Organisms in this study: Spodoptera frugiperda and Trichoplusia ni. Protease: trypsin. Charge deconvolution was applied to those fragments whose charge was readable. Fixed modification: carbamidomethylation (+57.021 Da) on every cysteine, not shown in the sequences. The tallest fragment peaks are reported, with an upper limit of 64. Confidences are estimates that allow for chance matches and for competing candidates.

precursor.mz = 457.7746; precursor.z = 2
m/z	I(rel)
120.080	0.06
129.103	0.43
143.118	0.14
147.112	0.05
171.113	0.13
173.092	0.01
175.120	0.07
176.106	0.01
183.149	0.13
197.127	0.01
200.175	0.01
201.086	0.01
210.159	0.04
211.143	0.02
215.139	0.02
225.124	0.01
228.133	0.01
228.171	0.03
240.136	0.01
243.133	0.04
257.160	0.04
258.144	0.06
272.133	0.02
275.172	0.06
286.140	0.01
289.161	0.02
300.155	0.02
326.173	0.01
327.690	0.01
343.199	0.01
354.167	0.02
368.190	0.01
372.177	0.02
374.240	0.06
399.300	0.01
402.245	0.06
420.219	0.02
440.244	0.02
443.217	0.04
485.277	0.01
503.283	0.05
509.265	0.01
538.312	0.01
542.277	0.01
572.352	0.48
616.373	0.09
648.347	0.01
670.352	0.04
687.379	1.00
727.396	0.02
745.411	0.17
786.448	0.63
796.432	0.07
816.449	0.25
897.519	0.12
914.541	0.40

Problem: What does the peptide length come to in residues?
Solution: Number of residues: 8.

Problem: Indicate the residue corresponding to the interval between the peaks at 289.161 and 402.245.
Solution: The difference is 113.084, which corresponds to leucine or isoleucine (L/I), residue mass 113.084.

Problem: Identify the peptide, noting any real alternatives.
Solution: {"KVDGILNR": "99%"}

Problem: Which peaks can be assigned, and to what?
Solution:
y1	175.120
y2	289.161
y3	402.245
y5	572.352
y6	687.379
y7	786.448
b2	228.171
b3	343.199
b5++	257.160
y2-NH3	272.133
y6-NH3	670.352
b2-H2O	210.159
b2-NH3	211.143
b3-NH3	326.173
a2	200.175
precursor	914.541
internal GI-CO	143.118
internal GI	171.113
internal LN	228.133
internal DGI	286.140

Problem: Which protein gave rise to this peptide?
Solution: Nucleolar GTP-binding protein 1 (LOC118279740, A0A9R0E2Y3, Spodoptera frugiperda), residues 368 to 375 (other genes whose proteins hold it: 3).

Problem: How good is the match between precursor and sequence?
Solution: The error is +0.1 ppm relative to the theoretical m/z of 457.7745.

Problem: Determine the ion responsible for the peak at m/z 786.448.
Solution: The ion y7 gives the peak at m/z 786.448; it corresponds to the last 7 residues (VDGILNR), charge 1+.